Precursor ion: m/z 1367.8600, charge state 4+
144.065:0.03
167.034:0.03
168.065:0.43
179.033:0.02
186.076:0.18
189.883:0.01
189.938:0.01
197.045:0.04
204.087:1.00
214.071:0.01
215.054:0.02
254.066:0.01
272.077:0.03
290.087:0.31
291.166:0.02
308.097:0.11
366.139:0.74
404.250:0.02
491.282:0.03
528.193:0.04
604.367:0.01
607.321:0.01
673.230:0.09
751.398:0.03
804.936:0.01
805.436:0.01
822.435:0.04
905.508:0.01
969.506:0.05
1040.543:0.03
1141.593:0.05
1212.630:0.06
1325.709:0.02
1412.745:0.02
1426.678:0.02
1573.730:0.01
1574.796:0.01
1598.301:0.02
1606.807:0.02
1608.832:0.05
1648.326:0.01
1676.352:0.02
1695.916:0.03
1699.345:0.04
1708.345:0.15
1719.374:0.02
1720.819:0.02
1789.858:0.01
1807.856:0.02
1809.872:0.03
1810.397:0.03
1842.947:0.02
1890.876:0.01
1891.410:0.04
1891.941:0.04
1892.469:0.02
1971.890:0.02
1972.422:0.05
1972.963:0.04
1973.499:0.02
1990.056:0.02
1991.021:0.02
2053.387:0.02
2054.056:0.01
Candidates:
- ELVHQSN[Glycan:HexNAc4Hex7NeuGc1]TSNIFFSPVSIATAFAM[Oxidation]LSLGSK via the M+2 peak - probable
Elemental formula: C229H365N41O109S
Calculated monoisotopic mass: 5465.3999 Da
Matched intensity: 79%
Bond coverage: 15 of 29
Measured neutral mass: 5467.411 Da (M+2 peak)
Order not fixed by the main ion series: E1-Q5, S6-F12, F13-S14, P15-V16, G28-K30
Peak annotations: 291.166: y3 | 404.250: y4 | 491.282: y5 | 604.367: y6 | 751.398: y7 | 822.435: y8 | 969.506: y9 | 1040.543: y10 | 1141.593: y11 | 1212.630: y12 | 1325.709: y13 | 1412.745: y14 | 804.936: y16^2+ | 1842.947: y18 | 607.321: b5 | 905.508: y9-64 | 144.065: HexNAc fragment oxonium | 168.065: HexNAc-2H2O oxonium | 186.076: HexNAc-H2O oxonium | 204.087: HexNAc oxonium | 290.087: NeuGc-H2O oxonium | 308.097: NeuGc oxonium | 366.139: HexHexNAc oxonium | 528.193: Hex2HexNAc oxonium | 1606.807: Y0^2+ | 1708.345: Y1^2+ | 805.436: y16^2+ isotope

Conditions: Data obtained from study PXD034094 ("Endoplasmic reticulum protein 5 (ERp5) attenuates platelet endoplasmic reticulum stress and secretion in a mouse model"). The sample analysed here came from Mus musculus. Experimental condition: genotype: wild type; material: platelet releasate; treatment: thrombin 0.5 U/ml; time: 5 min; sex: male. Protein digestion was performed with trypsin. Run on Q Exactive HF, fragmented with HCD.